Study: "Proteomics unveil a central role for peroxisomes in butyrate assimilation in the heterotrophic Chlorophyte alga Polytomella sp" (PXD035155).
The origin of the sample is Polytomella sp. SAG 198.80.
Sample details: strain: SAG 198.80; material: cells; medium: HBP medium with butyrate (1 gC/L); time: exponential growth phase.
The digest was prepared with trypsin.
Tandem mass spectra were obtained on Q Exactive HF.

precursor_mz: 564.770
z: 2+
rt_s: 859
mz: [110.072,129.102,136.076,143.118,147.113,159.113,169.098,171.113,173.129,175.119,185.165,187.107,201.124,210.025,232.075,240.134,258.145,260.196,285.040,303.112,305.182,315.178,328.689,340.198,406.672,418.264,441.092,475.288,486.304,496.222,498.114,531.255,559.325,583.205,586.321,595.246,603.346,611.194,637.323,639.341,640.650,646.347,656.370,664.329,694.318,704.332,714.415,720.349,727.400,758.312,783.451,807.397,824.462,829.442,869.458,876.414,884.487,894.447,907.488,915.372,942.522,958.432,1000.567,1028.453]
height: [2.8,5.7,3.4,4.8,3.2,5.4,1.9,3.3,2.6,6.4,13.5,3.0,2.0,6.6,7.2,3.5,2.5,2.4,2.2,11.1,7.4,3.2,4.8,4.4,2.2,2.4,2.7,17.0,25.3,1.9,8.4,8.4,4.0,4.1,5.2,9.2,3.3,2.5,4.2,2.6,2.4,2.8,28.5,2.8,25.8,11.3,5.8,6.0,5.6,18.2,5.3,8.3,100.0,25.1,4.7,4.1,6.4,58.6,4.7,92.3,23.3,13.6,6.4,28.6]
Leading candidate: AVSLYTDM(ox)GR
Conf.: 90%
Other candidates: none found
Matched intensity: 16%
Annotation:
immonium Y: 136.08
a2: 143.12
b2: 171.11
y1: 175.12
b3-H2O: 240.13
b3: 258.15
y3-CH4SO: 315.18
y5-CH4SO: 531.26
y5: 595.25
y6-CH4SO: 694.32
y6: 758.31
y7-CH4SO: 807.40
y8: 958.43